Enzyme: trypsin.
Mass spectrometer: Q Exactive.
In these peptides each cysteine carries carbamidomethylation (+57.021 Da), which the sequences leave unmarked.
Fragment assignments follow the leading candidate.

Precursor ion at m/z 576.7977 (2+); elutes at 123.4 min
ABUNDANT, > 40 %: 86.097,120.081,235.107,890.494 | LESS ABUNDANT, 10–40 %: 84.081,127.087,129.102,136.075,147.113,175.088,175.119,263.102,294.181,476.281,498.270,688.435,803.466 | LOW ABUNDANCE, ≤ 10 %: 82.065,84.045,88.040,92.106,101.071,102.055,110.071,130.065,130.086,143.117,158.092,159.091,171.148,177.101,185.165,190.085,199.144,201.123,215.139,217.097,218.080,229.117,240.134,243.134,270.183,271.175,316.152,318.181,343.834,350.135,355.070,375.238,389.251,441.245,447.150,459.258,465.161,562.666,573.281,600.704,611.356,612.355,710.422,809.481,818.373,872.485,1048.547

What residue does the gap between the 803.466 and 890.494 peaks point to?
The observed gap, 87.028, agrees with the residue mass of serine (S), 87.032.

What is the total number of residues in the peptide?
Length: 10 residues.

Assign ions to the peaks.
y1 = 175.12 | y3 = 389.25 | y4 = 476.28 | y6 = 688.44 | y7 = 803.47 | y8 = 890.49 | b2 = 263.10 | b3 = 350.14 | b4 = 465.16 | y1-NH3 = 158.09 | y2-NH3 = 271.18 | y4-NH3 = 459.26 | y8-H2O = 872.49 | b4-H2O = 447.15 | a1 = 88.04 | a2 = 235.11 | DI-CO internal = 201.12 | TL internal = 215.14 | DI internal = 229.12 | SDI internal = 316.15 | imm. L/I = 86.10 | imm. F = 120.08

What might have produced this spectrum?
DFSDIVSTLR
Probability correct: 99%

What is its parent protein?
NFKBIA (MEDL_48161, A0A8S3TPI3), residues 324 to 333.

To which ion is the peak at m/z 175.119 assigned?
m/z 175.119 = y1; the last residue (R), charge 1+.

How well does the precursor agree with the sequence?
Against the calculated m/z of 576.7984, the error is -1.2 ppm.